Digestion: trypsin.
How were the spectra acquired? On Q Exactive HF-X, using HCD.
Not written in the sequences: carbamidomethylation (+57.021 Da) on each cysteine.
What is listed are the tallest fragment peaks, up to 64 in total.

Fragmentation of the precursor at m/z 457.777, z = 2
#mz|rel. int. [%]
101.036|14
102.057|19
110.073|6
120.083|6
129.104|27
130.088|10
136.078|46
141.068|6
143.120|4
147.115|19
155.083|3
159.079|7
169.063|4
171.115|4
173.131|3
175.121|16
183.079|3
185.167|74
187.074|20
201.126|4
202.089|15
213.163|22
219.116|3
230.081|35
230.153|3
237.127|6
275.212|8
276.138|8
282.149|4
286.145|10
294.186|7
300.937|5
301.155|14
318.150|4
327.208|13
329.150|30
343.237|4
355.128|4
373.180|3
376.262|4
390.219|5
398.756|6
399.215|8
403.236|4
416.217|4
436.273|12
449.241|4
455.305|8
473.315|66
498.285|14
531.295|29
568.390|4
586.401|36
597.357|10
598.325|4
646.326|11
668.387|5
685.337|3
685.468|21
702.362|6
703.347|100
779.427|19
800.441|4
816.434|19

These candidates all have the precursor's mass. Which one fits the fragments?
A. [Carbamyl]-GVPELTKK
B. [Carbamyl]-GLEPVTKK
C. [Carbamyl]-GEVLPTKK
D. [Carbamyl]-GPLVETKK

(C)
How many b and y ions match? 4 for A, 4 for B, 10 for C and 4 for D.

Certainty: 0.85
Ion assignments:
  147.115 y1
  275.212 y2
  376.262 y3
  473.315 y4
  586.401 y5
  685.468 y6
  343.237 y6++
  101.036 b1
  230.081 b2
  329.150 b3
  129.104 y1-H2O
  130.088 y1-NH3
  455.305 y4-H2O
  568.390 y5-H2O
  398.756 y7-H2O++
  301.155 a3
  327.208 int PTK
  102.057 imm. E